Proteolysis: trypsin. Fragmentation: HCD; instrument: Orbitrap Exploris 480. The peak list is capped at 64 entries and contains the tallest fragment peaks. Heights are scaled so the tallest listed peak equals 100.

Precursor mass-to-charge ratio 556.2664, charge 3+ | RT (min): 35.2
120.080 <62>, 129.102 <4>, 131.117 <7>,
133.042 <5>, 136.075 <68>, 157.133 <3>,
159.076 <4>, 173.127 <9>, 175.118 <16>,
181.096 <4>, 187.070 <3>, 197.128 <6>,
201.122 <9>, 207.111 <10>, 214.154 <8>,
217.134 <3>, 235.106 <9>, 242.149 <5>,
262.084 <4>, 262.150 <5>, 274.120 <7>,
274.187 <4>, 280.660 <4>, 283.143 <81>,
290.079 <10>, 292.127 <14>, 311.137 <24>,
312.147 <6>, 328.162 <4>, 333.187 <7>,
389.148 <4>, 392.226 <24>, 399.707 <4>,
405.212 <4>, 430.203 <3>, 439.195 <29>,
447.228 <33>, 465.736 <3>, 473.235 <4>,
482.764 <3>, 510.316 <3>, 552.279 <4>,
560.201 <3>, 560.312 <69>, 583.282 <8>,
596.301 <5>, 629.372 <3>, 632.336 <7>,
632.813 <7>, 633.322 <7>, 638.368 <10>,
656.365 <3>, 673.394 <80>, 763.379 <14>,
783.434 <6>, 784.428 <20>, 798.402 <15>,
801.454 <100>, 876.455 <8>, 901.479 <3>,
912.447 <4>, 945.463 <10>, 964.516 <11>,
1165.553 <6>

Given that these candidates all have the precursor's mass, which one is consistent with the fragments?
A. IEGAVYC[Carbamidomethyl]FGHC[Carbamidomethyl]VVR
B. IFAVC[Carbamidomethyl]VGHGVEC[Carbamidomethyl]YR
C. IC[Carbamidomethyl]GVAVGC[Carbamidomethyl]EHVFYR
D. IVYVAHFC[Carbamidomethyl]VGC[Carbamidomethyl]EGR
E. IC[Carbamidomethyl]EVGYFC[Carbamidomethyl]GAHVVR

Best fit: E

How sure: 0.99
Annotation: 120.080 [immonium F], 133.042 [immonium C(cam)], 136.075 [immonium Y], 175.118 [y1], 274.120 [b2], 274.187 [y2], 389.148 [int. C[Carbamidomethyl]EV], 399.707 [y7^2+], 473.235 [y8^2+], 510.316 [y4], 583.282 [y10^2+], 632.813 [y11^2+], 638.368 [y6], 798.402 [y7], 945.463 [y8], 1165.553 [y10]